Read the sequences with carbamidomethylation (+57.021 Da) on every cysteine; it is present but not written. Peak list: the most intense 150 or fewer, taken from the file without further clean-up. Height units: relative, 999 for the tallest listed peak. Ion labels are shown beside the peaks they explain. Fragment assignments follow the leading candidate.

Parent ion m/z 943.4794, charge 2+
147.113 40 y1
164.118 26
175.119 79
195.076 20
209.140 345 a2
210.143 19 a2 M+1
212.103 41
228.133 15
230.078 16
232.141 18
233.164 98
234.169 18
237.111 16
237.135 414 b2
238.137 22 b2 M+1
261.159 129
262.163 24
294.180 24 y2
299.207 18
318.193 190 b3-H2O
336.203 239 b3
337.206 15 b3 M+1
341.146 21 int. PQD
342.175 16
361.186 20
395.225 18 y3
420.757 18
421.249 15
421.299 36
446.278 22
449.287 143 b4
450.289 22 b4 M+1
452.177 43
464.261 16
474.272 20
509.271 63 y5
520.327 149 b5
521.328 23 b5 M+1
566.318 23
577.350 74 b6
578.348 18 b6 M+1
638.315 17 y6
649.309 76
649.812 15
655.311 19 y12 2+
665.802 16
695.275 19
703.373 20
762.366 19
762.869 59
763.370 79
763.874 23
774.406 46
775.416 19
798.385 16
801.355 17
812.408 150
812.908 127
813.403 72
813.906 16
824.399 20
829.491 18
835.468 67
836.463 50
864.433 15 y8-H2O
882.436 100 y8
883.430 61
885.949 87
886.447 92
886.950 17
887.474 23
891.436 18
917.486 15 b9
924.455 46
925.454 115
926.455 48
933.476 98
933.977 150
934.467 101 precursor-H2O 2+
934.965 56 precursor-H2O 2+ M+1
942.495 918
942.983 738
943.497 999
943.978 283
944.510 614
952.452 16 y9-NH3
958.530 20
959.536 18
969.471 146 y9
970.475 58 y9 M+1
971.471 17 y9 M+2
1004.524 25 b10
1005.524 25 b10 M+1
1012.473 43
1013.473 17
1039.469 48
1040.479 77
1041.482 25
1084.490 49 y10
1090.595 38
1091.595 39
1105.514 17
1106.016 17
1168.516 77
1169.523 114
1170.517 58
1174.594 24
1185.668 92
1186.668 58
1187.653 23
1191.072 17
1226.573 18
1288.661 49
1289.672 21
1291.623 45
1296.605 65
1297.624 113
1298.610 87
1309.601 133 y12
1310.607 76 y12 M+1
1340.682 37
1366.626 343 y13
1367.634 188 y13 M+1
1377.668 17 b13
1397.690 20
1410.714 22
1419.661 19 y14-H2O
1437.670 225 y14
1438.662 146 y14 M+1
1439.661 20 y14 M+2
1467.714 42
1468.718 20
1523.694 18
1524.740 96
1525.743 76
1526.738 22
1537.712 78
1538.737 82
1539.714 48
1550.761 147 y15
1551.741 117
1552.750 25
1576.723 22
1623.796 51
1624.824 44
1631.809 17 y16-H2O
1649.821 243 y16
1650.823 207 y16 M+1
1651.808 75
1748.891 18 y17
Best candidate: HVVIAGPQDSPFEGGTFK (secure)
Modifications: none
Monoisotopic mass: 1884.9370 Da
Intensity explained: 35%
Order not fixed by the main ion series: P7-Q8, P11-F12

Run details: The sample analysed here came from Homo sapiens. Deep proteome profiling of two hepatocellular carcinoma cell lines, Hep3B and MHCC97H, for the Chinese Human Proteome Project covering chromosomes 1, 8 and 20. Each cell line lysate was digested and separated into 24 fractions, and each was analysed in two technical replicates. Conditions of this sample: run type: fraction series; strain: Hep3B; material: cells; health: hepatocellular carcinoma; method: Q Exactive, data-dependent LC-MS/MS; fraction: fraction 6. Fragmentation | HCD.